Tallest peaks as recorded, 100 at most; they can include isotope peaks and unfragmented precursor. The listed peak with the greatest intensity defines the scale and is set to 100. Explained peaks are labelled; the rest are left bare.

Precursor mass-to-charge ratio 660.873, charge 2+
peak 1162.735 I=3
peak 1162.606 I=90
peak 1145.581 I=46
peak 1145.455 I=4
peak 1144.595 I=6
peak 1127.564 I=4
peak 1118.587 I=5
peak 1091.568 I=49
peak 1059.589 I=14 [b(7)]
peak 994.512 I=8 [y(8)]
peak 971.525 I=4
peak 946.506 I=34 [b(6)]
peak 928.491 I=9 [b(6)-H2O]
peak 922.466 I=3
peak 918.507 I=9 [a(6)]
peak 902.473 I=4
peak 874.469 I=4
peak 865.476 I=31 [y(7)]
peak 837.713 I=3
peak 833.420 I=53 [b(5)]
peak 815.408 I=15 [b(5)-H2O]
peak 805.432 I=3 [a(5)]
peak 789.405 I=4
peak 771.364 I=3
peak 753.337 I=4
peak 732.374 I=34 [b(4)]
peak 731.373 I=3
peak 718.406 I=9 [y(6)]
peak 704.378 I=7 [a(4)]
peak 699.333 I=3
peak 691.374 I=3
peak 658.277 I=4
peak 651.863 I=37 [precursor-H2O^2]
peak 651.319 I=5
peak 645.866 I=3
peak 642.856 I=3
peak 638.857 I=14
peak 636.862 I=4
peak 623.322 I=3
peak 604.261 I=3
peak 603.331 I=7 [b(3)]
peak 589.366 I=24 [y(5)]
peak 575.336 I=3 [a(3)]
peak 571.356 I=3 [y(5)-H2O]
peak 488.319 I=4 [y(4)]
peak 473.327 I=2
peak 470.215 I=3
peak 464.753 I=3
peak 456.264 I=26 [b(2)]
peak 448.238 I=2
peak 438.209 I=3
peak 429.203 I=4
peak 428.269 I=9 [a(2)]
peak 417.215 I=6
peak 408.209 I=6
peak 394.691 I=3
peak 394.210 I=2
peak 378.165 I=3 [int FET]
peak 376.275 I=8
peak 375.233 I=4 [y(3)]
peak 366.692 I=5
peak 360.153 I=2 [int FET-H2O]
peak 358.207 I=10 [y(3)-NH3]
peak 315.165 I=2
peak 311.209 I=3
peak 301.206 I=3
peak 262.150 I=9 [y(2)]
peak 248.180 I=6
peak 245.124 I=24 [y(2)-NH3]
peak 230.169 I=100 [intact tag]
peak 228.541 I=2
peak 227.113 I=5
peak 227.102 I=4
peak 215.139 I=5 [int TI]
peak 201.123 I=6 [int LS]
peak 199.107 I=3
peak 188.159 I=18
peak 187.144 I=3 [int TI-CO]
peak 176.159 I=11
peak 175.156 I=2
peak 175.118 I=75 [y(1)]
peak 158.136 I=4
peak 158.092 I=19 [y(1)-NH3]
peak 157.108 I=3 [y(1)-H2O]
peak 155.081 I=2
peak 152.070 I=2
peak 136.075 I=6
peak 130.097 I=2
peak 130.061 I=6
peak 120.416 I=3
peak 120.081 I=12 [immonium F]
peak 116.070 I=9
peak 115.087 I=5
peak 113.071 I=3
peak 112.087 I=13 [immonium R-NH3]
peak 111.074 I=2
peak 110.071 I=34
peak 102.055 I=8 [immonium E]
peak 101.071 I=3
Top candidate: [TMT6plex]-PEFETILSR
Estimated confidence: firm
Taxon: Nematostella vectensis; Precursor neutral mass: 1319.731 Da; Residues whose order the peaks leave open: none

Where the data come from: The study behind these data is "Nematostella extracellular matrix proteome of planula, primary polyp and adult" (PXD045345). The sample derives from Nematostella vectensis. Sample details: material: decellularized mesoglea (extracellular matrix). The peptides result from digestion with trypsin. The measurements were made on Q Exactive.